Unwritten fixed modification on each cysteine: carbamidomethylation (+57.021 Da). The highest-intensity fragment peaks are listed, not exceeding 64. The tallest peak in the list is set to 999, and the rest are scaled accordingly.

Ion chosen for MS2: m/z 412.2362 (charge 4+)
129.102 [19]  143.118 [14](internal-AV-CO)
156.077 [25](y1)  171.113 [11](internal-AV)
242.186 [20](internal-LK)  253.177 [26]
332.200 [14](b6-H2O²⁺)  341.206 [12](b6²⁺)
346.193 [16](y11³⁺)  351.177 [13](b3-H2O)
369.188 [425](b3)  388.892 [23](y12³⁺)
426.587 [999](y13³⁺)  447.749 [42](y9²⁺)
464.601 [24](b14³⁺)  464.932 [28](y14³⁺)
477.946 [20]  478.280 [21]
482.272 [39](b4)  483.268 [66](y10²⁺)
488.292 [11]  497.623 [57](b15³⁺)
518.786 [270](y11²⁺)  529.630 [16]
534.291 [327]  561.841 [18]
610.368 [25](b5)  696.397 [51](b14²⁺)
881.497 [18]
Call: RPDLKAAAQARAAAVH
Probability: 99%
Chemical formula: C70H120N26O20
Calculated monoisotopic mass: 1644.9172 Da
Precursor mass error: -0.9 ppm
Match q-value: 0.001
Protein's organism: Chlamydomonas reinhardtii
Measured neutral mass: 1644.916 Da
Specificity: one end was not made by the enzyme
Order taken from the database: R1-P2, A8-A14

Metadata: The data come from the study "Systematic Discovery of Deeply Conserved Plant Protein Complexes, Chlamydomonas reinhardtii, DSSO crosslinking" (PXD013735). Sampled organism(s): Chlamydomonas reinhardtii. Experimental condition: run type: fraction series; strain: UTEX 90; material: whole-cell native extract; treatment: DSSO crosslinking (0.5 mM, 1 hour); extract: size exclusion chromatography fraction of native extract; fraction: SEC fraction 14. Enzyme used for proteolysis: chymotrypsin. Data were collected with CID fragmentation on Orbitrap Fusion Lumos.